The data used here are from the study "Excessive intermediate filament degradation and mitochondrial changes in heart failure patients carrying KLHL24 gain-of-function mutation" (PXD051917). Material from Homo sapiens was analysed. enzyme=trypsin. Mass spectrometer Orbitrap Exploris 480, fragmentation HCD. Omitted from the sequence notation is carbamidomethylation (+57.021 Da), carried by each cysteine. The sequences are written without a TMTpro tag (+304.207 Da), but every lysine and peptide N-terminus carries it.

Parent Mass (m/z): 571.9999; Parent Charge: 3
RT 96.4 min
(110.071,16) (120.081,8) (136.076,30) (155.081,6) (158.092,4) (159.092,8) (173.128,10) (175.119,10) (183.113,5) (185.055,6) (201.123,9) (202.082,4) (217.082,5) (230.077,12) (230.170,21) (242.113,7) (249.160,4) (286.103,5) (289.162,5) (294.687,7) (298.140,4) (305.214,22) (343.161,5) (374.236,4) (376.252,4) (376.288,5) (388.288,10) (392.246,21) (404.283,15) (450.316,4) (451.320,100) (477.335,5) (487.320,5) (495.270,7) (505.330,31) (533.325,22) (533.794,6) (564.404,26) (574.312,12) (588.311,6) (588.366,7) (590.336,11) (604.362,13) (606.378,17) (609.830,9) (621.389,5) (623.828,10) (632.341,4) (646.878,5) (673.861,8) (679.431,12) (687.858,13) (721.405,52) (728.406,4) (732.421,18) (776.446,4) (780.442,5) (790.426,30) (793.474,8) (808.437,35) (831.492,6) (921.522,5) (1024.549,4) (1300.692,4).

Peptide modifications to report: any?
No, nothing to report.

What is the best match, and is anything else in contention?
SLTDSLNDIK
Confidence: very high

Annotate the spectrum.
451.320: y1
721.405: b4
808.437: b5
505.330: b2
790.426: b5-H2O
564.404: y2
305.214: intact tag
392.246: b1
606.378: b3
679.431: y3
230.077: int. ND
173.128: int. SL-CO
201.123: int. SL
793.474: y4
588.366: b3-H2O
780.442: a5
183.113: int. SL-H2O
343.161: int. LND
921.522: b6
487.320: b2-H2O
477.335: a2
217.082: int. TD
776.446: y4-NH3
202.082: int. ND-CO
Probable co-eluting peptide: VEAQVYILSKEEGGR/4 at m/z 572.33, with y1 175.119, y3 289.162, b2 533.325, b3 604.362, b4 732.421, b5 831.492